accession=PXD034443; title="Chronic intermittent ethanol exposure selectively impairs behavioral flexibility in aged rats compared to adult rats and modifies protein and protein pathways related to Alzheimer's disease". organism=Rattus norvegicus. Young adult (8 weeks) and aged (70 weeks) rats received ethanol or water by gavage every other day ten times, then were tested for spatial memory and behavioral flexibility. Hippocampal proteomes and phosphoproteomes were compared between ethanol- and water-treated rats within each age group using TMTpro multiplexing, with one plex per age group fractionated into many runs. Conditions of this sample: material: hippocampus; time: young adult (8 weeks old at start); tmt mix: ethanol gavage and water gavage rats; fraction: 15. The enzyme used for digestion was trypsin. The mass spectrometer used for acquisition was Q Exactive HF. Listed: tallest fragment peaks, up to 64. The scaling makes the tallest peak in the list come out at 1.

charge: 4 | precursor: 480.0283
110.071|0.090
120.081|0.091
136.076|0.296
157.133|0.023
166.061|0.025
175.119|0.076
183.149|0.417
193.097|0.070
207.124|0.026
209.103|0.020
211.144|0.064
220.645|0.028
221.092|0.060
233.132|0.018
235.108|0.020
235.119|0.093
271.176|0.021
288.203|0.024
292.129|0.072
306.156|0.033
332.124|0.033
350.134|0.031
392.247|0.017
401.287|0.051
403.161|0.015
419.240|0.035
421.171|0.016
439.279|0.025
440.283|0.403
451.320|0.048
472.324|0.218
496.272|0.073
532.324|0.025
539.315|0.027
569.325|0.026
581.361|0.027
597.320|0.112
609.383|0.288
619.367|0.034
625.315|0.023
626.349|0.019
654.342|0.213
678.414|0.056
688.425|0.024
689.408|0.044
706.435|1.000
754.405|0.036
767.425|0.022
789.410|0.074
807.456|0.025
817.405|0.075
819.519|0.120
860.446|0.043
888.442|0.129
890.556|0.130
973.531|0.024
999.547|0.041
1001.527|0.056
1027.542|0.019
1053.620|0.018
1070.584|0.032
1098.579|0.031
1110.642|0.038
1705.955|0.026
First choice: [TMTpro]-PIYEGYALPHAILR
Match probability: 99%
Other possibilities: nothing close
Modified residues: a TMTpro tag on the N-terminus; Calculated monoisotopic mass: 1916.0845 Da; Mass error: -0.2 ppm; Matched intensity: 67%; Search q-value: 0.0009; Precursor neutral mass: 1916.084 Da; Cleavage: one end was not made by the enzyme; Stretches of unproven order: P1-Y3
Ions assigned: 175.12 y1 | 288.20 y2 | 401.29 y3 | 472.32 y4 | 609.38 y5 | 706.44 y6 | 819.52 y7 | 890.56 y8 | 1053.62 y9 | 1110.64 y10 | 678.41 b3 | 807.46 b4 | 1027.54 b6 | 1098.58 b7 | 271.18 y2-17 | 689.41 y6-17 | 999.55 a6 | 1070.58 a7 | 183.15 int(LP-28) | 193.10 int(GY-28) | 207.12 int(PH-28) | 209.10 int(HA) | 211.14 int(LP) | 221.09 int(GY) | 235.11 int(YA) | 235.12 int(PH) | 292.13 int(GYA) | 306.16 int(PHA) | 332.12 int(YEG-18) | 350.13 int(YEG) | 419.24 int(ALPH) | 421.17 int(EGYA) | 532.32 int(PHAIL) | 110.07 imm. H | 136.08 imm. Y